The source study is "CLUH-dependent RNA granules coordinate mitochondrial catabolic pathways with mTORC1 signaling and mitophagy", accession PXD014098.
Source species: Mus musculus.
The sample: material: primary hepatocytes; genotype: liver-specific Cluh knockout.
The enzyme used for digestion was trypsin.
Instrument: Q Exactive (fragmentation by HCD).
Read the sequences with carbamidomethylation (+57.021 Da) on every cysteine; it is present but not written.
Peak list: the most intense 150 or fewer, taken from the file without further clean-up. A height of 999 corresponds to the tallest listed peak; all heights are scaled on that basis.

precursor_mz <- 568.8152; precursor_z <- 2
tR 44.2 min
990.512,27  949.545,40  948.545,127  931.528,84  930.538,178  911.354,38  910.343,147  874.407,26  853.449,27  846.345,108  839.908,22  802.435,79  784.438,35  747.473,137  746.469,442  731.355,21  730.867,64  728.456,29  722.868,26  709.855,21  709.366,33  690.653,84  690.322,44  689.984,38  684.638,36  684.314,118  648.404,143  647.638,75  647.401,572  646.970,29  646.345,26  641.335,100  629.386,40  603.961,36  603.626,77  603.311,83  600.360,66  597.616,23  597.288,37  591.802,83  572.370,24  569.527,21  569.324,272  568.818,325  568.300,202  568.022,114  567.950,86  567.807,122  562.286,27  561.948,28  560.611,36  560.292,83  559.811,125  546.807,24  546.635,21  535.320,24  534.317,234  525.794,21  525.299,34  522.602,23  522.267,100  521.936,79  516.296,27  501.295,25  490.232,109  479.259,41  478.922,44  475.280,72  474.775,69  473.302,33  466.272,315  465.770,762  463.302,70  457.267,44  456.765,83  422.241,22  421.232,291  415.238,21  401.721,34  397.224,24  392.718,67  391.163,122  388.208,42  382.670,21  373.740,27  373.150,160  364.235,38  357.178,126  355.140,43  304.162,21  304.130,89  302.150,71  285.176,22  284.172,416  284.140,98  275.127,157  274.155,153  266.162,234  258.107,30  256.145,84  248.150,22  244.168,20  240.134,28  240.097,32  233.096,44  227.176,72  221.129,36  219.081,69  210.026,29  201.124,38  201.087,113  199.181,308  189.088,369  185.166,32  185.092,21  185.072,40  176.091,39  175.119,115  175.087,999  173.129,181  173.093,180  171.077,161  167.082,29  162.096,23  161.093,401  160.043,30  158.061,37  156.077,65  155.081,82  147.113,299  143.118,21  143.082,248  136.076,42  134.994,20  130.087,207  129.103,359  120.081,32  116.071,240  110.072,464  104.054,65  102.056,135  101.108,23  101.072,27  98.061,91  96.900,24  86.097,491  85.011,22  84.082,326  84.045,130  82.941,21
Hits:
  STW[+15.9949]VILHHK | 0.90
Calculated monoisotopic mass: 1135.6138 Da
Mass error: +1.8 ppm
Explained intensity: 45%
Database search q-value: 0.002
Protein's organism: Mus musculus
Measured neutral mass: 1135.616 Da
Stretches of unproven order: none
Labelled peaks: 147.113 y1, 284.172 y2, 421.232 y3, 534.317 y4, 647.401 y5, 746.469 y6, 373.740 y6(2+), 948.545 y7, 474.775 y7(2+), 525.299 y8(2+), 189.088 b2, 391.163 b3, 490.232 b4, 603.311 b5, 990.512 b8, 129.103 y1-H2O, 130.087 y1-NH3, 266.162 y2-H2O, 516.296 y8-H2O(2+), 171.077 b2-H2O, 373.150 b3-H2O, 161.093 a2, 559.811 parent-H2O(2+), 568.818 parent(2+), 364.235 int(ILH), 388.208 int(LHH), 415.238 int(W[+15.9949]VI), 463.302 int(VILH), 501.295 int(ILHH), 84.082 imm K-NH3, 86.097 imm L/I, 101.108 imm K, 110.072 imm H, 162.096 a2+i, 285.176 y2+i, 475.280 y7(2+)+i, 535.320 y4+i, 569.324 parent(2+)+i, 648.404 y5+i, 747.473 y6+i, 949.545 y7+i